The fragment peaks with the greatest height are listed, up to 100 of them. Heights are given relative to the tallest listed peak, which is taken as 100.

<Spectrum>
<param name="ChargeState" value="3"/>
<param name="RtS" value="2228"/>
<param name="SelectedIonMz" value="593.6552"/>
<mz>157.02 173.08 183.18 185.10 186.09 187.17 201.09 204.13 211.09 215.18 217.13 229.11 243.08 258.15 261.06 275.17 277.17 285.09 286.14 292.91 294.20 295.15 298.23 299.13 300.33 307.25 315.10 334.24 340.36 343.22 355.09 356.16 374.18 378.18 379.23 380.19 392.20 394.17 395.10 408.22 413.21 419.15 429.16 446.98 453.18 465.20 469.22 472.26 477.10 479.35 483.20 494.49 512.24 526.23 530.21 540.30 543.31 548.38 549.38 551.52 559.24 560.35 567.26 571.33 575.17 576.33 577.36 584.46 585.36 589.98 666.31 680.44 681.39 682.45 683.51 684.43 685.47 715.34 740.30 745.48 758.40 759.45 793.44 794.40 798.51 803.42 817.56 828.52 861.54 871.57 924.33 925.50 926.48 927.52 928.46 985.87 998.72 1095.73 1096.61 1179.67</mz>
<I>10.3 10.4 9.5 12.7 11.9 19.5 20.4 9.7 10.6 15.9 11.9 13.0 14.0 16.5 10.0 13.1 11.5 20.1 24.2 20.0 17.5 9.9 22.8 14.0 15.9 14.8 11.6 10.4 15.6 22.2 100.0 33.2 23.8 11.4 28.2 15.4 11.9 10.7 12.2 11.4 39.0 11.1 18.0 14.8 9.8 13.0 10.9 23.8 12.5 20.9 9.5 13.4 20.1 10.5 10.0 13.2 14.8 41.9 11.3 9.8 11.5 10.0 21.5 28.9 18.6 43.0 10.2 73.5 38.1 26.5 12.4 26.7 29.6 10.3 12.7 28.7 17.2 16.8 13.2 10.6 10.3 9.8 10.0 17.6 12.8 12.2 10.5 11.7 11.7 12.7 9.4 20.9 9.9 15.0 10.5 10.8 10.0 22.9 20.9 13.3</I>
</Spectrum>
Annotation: 173.08 = b2+; 275.17 = y2+; 286.14 = b3+; 343.22 = b4+; 548.38 = y10++; 571.33 = b6+; 584.46 = y5+; 683.51 = y6+; 684.43 = b7+; 798.51 = y7+; 861.54 = y16++; 927.52 = y8+; 928.46 = y8+ M+1; 1095.73 = y10+
Sequence: GDLGVEIPAEDVPLVQK
Estimated probability: 99%
PTMs: none
Elemental formula: C79H131N19O27
Calculated mass: 1777.9462 Da
Precursor error: -1.4 ppm
Intensity explained: 19%
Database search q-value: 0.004
Order not shown by the fragments: V5-E6, P8-A9, P13-V15, Q16-K17

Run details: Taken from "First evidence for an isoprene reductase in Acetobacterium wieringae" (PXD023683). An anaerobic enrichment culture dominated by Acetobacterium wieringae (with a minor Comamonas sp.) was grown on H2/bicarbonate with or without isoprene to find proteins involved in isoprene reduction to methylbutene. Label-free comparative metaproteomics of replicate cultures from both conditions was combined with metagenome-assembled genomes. The sample: organism: enrichment culture (Acetobacterium wieringae and Comamonas sp.); material: cells; medium: H2/bicarbonate minimal medium; treatment: isoprene; time: 10 days. Cleaved with trypsin. Fragmentation was carried out by HCD, with Orbitrap Fusion Lumos as the instrument. Fragments were measured at unit resolution, so match them within 0.5 m/z.